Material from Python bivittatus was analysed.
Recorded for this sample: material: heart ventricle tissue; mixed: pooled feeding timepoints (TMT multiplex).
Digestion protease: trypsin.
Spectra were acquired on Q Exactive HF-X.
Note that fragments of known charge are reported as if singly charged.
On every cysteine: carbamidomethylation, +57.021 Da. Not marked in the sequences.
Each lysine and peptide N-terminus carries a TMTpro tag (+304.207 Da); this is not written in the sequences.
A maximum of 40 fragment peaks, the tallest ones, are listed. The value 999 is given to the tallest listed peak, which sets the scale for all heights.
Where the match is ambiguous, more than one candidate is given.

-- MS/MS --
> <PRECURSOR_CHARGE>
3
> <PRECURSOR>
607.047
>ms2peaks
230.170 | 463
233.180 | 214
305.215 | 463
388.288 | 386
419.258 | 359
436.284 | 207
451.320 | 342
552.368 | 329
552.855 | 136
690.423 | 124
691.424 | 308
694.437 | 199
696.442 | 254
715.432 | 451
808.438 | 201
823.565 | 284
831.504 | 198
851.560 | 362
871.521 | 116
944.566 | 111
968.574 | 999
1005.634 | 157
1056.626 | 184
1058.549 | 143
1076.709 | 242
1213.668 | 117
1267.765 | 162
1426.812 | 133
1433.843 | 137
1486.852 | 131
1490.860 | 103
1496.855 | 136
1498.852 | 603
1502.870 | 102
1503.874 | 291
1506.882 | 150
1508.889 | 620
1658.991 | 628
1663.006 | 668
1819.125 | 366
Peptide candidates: {"NKPGVYTK": 0.99}
PTMs: only the fixed ones
Formula: C65[13C]21H142N14[15N]6O21
Theoretical neutral mass: 1818.1185 Da
Matched intensity: 39%
Bonds covered: 7 of 7
Residues the ladder does not order: none
Fragment ions: 305.215 whole tag; 419.258 b1; 451.320 y1; 552.368 y2; 552.855 b5 2+; 715.432 y3; 823.565 a2; 851.560 b2; 871.521 y5; 968.574 y6; 1005.634 b4; 1267.765 b6; 1819.125 p